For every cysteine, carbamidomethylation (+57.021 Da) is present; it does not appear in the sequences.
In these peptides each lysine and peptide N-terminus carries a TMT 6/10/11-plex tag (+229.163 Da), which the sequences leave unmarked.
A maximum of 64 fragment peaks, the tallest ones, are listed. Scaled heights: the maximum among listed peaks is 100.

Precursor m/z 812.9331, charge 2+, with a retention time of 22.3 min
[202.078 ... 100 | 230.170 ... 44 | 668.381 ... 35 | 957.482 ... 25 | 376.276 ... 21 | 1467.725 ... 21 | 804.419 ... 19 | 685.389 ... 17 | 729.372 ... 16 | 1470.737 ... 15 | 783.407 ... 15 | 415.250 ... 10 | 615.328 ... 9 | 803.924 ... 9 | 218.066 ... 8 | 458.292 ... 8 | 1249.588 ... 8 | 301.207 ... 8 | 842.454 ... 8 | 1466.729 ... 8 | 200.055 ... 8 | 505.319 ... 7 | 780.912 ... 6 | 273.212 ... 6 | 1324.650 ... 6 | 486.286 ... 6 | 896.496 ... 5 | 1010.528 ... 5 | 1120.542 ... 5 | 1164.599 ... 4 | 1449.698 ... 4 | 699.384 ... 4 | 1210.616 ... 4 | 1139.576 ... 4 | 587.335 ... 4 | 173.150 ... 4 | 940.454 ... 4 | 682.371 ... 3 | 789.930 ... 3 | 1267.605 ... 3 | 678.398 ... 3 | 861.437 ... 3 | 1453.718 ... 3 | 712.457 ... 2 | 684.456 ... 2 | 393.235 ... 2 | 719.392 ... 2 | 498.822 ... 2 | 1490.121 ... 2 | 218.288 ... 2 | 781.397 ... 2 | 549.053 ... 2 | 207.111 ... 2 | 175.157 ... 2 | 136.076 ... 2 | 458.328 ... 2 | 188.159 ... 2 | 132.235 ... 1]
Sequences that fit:
  ANAENIDYEK 0.99
Modifications: only the fixed ones
Elemental formula: C65[13C]8H115N15[15N]2O24
Calculated monoisotopic mass: 1623.8510 Da
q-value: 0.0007
Precursor neutral mass: 1623.852 Da
Fragment assignments: tag ion (230.170), y3+ (668.381), b7+ (957.482), y1+ (376.276), precursor-NH3++ (804.419), b5+ (729.372), y4+ (783.407), b2+ (415.250), b4+ (615.328), precursor-H2O++ (803.924), a3+ (458.292), b9+ (1249.588), b1+ (301.207), b6+ (842.454), y2+ (505.319), a1+ (273.212), y9+ (1324.650), b3+ (486.286), y5+ (896.496), y6+ (1010.528), b8+ (1120.542), y8+ (1210.616), y7+ (1139.576), a4+ (587.335), b7-NH3+ (940.454), Imm-Y (136.076)

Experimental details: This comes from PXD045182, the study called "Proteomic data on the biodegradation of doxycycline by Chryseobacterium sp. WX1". Taxon: Chryseobacterium sp. P567. Sample conditions: strain: WX1; material: cells; time: 24 h; medium: doxycycline degradation medium. Proteolytic enzyme: trypsin. Instrument: Orbitrap Exploris 480; fragmentation: HCD.